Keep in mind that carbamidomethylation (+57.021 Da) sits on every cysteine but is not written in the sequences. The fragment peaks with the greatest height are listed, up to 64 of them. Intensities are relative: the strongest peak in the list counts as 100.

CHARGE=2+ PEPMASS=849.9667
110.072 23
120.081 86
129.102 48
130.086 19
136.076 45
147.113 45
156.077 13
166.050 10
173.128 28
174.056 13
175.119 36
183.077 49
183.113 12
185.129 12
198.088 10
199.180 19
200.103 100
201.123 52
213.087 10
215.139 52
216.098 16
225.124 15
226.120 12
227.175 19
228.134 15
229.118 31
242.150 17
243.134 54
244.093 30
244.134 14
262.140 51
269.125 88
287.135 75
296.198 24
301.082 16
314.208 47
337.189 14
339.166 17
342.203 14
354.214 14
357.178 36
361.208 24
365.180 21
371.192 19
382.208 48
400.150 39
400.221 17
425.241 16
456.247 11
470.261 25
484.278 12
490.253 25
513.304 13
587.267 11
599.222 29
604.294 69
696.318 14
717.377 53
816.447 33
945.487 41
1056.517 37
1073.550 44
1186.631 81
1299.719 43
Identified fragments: y1+ +K 147.113 | y2+ +D 262.140 | y3+ +V 361.208 | y4+ +E 490.253 | y5+ +N 604.294 | y6+ +I 717.377 | y7+ +V 816.447 | y8+ +E 945.487 | y9+ +Q 1073.550 | y10+ +L 1186.631 | y11+ +L 1299.719 | b2+ +AQ 200.103 | b3+ +S 287.135 | b4+ +L 400.221 | b5+ +L 513.304 | y1-H2O+ 129.102 | y1-NH3+ 130.086 | y5-NH3+ 587.267 | y9-NH3+ 1056.517 | b2-NH3+ 183.077 | b3-H2O+ 269.125 | b4-H2O+ 382.208 | internal SL-CO 173.128 | internal SL-H2O 183.113 | internal QS-H2O 198.088 | internal LL-CO 199.180 | internal SL 201.123 | internal QS 216.098 | internal LL 227.175 | internal IN 228.134 | internal EV 229.118 | internal LQ 242.150 | internal NE 244.093 | internal SLL-H2O 296.198 | internal SLL 314.208 | internal QEV-H2O 339.166 | internal EVI 342.203 | internal QEV 357.178 | internal LQE 371.192 | internal EVIN 456.247 | internal LQEV 470.261 | internal LLQE 484.278
Plausible peptides:
#1 AQSLLLQEVINEVDK [99%]
Intensity explained: 72% | Bond coverage: 13 of 14 | Taxon: Spodoptera frugiperda | Precursor neutral mass: 1697.919 Da | Order taken from the database: A1-Q2

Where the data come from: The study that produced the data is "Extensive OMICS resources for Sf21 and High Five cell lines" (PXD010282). Organisms in this study: Spodoptera frugiperda and Trichoplusia ni. Recorded for this sample: strain: Sf21; material: cells; extract: tryptic peptides, high pH reversed-phase prefractionated; method: MaxQuant Andromeda peak list, HCD FTMS. Enzyme used for proteolysis: trypsin. Peaks come from MaxQuant's processed lists, in which most multiply charged fragments are given as 1+.